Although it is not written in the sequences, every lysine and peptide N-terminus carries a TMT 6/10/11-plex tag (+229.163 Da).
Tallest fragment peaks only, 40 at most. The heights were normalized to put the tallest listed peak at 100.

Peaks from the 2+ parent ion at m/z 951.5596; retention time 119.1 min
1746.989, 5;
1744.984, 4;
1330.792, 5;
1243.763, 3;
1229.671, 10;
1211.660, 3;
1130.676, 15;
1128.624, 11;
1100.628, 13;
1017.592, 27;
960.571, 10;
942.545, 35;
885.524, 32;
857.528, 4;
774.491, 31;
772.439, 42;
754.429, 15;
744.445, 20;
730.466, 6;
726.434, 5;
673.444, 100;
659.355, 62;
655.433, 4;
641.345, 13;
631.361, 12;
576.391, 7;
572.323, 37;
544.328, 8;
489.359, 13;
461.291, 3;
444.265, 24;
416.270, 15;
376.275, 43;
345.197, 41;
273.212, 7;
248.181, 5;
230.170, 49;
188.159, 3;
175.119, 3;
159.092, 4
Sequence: DVQSILGWTPSLK
Match probability: 0.99
Modifications: only the fixed ones
Monoisotopic mass: 1901.1028 Da
Precursor error: +1.0 ppm
Matched intensity: 94%
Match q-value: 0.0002
Source protein: Cytoplasmic aconitate hydratase (Irp-1A, Q9NFX3)
Residues: 62-74
Organism: Drosophila melanogaster
Stretches of unproven order: none
Ion assignments: 376.275 -> y1+; 489.359 -> y2+; 576.391 -> y3+; 673.444 -> y4+; 774.491 -> y5+; 960.571 -> y6+; 1017.592 -> y7+; 1130.676 -> y8+; 1243.763 -> y9+; 1330.792 -> y10+; 345.197 -> b1+; 444.265 -> b2+; 572.323 -> b3+; 659.355 -> b4+; 772.439 -> b5+; 885.524 -> b6+; 942.545 -> b7+; 1128.624 -> b8+; 1229.671 -> b9+; 655.433 -> y4-H2O+; 641.345 -> b4-H2O+; 754.429 -> b5-H2O+; 1211.660 -> b9-H2O+; 416.270 -> a2+; 544.328 -> a3+; 631.361 -> a4+; 744.445 -> a5+; 857.528 -> a6+; 1100.628 -> a8+; 159.092 -> imm W; 230.170 -> tag ion

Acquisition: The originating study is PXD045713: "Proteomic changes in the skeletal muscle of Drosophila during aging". Sample from Drosophila melanogaster. Sample conditions: run type: fraction series; strain: w1118; material: thorax (skeletal muscle), male; mixed conditions: age 1 week and 8 weeks; fraction: 12. Protease used: trypsin. Fragment spectra were generated by HCD and measured on Orbitrap Fusion.